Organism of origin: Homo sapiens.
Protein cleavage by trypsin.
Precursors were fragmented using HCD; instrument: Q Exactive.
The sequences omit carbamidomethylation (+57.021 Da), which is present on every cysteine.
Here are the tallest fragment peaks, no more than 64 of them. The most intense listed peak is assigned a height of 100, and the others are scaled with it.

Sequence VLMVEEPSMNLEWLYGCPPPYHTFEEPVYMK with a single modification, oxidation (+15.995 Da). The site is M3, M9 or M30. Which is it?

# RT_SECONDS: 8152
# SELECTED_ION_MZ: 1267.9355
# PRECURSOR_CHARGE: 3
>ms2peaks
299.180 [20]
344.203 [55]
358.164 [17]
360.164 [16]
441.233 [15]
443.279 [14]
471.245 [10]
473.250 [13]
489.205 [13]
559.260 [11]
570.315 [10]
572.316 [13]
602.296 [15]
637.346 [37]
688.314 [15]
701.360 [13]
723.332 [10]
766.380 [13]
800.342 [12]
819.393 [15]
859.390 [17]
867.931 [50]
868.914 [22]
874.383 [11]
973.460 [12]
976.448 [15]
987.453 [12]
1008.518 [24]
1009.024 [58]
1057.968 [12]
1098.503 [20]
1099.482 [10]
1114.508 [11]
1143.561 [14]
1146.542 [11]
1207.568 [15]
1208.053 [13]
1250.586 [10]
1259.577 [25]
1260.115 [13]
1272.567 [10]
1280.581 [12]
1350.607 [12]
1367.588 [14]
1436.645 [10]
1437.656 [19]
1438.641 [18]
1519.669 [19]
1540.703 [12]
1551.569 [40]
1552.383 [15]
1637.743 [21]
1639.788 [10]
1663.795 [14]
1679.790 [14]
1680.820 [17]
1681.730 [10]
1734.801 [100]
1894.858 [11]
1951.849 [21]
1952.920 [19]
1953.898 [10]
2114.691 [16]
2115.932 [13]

b3 at 344.203, b5 at 572.316 and b6 at 701.360 can be matched with the modification on M9, but not with it on M3. What is seen for y5 at 637.346, b11 at 1259.577 and y14 at 1734.801 fits M9 and does not fit M30. The site turns out to be M9: VLMVEEPSM(ox)NLEWLYGCPPPYHTFEEPVYMK.

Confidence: high, 98%
Fragment annotation: 1734.801: y14; 344.203: b3; 637.346: y5; 1259.577: b11; 1951.849: y16; 1637.743: y13; 859.390: y14-NH3^2; 358.164: int VEE; 1207.568: y19^2; 819.393: y13^2; 976.448: y16^2; 1143.561: y9; 489.205: int MVEE; 701.360: b6; 572.316: b5; 766.380: y6; 1540.703: y12; 1057.968: y17^2; 1280.581: y10; 1114.508: y18^2; 1894.858: y15